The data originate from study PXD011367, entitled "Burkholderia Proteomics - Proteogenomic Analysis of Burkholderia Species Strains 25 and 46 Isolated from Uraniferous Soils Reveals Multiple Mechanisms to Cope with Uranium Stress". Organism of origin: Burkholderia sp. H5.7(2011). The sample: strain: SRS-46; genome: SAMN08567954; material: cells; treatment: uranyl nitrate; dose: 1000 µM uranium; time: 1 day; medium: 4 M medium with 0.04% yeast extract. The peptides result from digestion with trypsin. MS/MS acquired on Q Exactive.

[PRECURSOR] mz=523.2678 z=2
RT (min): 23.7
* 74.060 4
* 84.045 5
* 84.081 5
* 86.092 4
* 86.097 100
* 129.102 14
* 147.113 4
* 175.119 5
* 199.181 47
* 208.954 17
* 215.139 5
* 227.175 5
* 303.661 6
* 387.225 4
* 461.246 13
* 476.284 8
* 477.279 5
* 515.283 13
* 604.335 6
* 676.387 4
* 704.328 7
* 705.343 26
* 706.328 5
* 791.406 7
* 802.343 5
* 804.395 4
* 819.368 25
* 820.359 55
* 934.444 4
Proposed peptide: LIDNETNAR, probability 50%; or LLDNETNAR, probability 50%
These differ only by I and L, which have the same mass.
Precursor neutral mass: 1044.521 Da
Peak assignments for the first candidate: 175.119 (y1) | 461.246 (y4) | 704.328 (y6) | 819.368 (y7) | 227.175 (b2) | 802.343 (y7-NH3) | 199.181 (a2) | 74.060 (T immonium) | 84.045 (E-H2O immonium) | 86.097 (L/I immonium)